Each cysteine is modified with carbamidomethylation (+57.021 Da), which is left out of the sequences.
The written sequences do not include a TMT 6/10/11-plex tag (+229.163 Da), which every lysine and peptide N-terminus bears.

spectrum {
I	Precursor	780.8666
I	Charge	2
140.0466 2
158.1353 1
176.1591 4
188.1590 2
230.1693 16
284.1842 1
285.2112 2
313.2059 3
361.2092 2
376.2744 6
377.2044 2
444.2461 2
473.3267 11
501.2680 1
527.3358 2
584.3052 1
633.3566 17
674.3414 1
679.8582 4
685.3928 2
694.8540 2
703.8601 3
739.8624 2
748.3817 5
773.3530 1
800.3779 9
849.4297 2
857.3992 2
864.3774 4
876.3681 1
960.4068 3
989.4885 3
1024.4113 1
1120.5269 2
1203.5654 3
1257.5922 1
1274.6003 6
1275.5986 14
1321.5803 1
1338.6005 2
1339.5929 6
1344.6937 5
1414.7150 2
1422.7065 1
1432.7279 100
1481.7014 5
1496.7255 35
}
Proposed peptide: M(+15.99)M(+15.99)GMTDCPK (low); alternatively M(+15.99)MGM(+15.99)TDCPK (very low); alternatively MM(+15.99)GM(+15.99)TDCPK (very low)
Localization is not certain.
Assignments (first sequence): 230.1693 (intact tag), 376.2744 (y1+), 377.2044 (b1+), 473.3267 (y2+), 633.3566 (y3+), 748.3817 (y4+), 849.4297 (y5+), 864.3774 (b6-CH4SO+), 1024.4113 (b7-CH4SO+), 1120.5269 (y8-CH4SO+)

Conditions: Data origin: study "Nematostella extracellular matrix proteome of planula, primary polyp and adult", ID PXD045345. The biological material was derived from Nematostella vectensis. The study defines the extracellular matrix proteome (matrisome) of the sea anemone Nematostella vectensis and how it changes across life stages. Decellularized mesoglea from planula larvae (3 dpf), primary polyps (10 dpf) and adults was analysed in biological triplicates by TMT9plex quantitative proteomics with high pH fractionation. Experimental condition: material: decellularized mesoglea (extracellular matrix). For digestion, trypsin was used. Source instrument: Q Exactive.